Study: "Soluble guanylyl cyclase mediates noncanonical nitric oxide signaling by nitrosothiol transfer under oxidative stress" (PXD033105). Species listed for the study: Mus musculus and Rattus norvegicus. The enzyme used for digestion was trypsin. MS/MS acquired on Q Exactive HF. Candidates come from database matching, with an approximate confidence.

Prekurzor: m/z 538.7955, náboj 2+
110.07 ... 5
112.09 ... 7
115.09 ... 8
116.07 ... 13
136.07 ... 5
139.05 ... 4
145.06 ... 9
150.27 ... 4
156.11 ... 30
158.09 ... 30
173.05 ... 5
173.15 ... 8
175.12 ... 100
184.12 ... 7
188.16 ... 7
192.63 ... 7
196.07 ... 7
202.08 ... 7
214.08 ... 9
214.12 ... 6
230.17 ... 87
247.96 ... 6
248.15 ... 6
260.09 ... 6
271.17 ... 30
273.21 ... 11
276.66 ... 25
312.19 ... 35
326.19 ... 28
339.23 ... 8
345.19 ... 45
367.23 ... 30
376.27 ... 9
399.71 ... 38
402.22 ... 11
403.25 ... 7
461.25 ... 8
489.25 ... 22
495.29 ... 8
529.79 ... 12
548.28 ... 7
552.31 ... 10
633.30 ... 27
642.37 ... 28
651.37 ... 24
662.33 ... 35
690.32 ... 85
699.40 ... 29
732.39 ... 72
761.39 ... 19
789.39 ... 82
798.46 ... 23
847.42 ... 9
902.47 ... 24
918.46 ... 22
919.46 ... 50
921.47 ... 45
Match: (+229.16)-DGSSGGVIR (confident)
Modified residues: a TMT 6/10/11-plex tag on the N-terminus
Precursor error: -5.6 ppm
Intensity explained: 55%
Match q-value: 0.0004
Precursor neutral mass: 1075.576 Da
Stretches of unproven order: S4-G5
Assigned peaks:
110.07 ... 5 <?>
112.09 ... 7 <imm(R-NH3)>
115.09 ... 8 <?>
116.07 ... 13 <?>
136.07 ... 5 <?>
139.05 ... 4 <?>
145.06 ... 9 <internal GS>
150.27 ... 4 <?>
156.11 ... 30 <?>
158.09 ... 30 <y_1-NH3+>
173.05 ... 5 <?>
173.15 ... 8 <?>
175.12 ... 100 <y_1+>
184.12 ... 7 <?>
188.16 ... 7 <?>
192.63 ... 7 <?>
196.07 ... 7 <?>
202.08 ... 7 <internal SGG>
214.08 ... 9 <?>
214.12 ... 6 <internal GGV>
230.17 ... 87 <tag ion>
247.96 ... 6 <?>
248.15 ... 6 <?>
260.09 ... 6 <?>
271.17 ... 30 <y_2-NH3+>
273.21 ... 11 <?>
276.66 ... 25 <?>
312.19 ... 35 <?>
326.19 ... 28 <?>
339.23 ... 8 <?>
345.19 ... 45 <b_1+>
367.23 ... 30 <?>
376.27 ... 9 <?>
399.71 ... 38 <?>
402.22 ... 11 <b_2+>
403.25 ... 7 <?>
461.25 ... 8 <a_3+>
489.25 ... 22 <b_3+>
495.29 ... 8 <?>
529.79 ... 12 <precursor-H2O++>
548.28 ... 7 <?>
552.31 ... 10 <?>
633.30 ... 27 <b_5+>
642.37 ... 28 <?>
651.37 ... 24 <?>
662.33 ... 35 <a_6+>
690.32 ... 85 <b_6+>
699.40 ... 29 <?>
732.39 ... 72 <y_8+>
761.39 ... 19 <a_7+>
789.39 ... 82 <b_7+>
798.46 ... 23 <?>
847.42 ... 9 <?>
902.47 ... 24 <b_8+>
918.46 ... 22 <?>
919.46 ... 50 <?>
921.47 ... 45 <?>